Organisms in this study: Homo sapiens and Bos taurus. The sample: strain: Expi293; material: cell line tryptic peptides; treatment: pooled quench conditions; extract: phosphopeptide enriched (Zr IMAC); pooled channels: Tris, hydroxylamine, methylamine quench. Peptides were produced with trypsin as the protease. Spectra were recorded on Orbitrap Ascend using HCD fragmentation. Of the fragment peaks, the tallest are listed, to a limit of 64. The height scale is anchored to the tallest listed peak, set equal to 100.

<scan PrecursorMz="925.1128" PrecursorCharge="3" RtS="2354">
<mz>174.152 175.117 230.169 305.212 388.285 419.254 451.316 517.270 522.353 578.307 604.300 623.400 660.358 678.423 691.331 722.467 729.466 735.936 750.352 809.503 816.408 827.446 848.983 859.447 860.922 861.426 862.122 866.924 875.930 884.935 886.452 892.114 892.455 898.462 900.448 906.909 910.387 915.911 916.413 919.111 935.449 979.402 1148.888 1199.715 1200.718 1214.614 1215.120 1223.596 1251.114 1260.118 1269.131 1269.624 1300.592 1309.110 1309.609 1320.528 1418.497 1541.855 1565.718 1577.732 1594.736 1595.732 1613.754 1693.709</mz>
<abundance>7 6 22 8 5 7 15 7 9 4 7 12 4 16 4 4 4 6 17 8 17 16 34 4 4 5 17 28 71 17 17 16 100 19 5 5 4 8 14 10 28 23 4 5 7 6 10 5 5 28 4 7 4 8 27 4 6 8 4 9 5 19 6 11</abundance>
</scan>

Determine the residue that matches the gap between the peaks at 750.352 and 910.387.
Measured gap 160.035 versus residue mass 160.031: a match to cysteine (C) with carbamidomethylation.

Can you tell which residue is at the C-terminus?
It is lysine (K).

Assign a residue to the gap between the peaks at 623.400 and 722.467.
Delta = 99.067; match: valine (V) (residue mass 99.068).

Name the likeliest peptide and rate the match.
[TMTpro]-GSEGDC[Carbamidomethyl]S[Phospho]PEDK[TMTpro]NSVTAK[TMTpro]
Confidence: 99%
Also possible: none

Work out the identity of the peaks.
305.21: intact tag | 451.32: y1 | 522.35: y2 | 578.31: b3 | 623.40: y3 | 678.42: y7++ | 722.47: y4 | 735.94: y8++ | 750.35: b5 | 809.50: y5 | 848.98: y10++ | 892.46: parent-H3PO4+++ | 910.39: b6 | 919.11: parent-H2O+++ | 979.40: b7-H3PO4 | 1320.53: b10-H3PO4 | 1418.50: b10

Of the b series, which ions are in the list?
b3, b5, b6 and b10.

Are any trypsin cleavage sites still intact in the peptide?
The chain stayed uncut after K11, which makes 1.

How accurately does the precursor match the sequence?
The theoretical m/z is 925.1226, which gives an error of -10.6 ppm.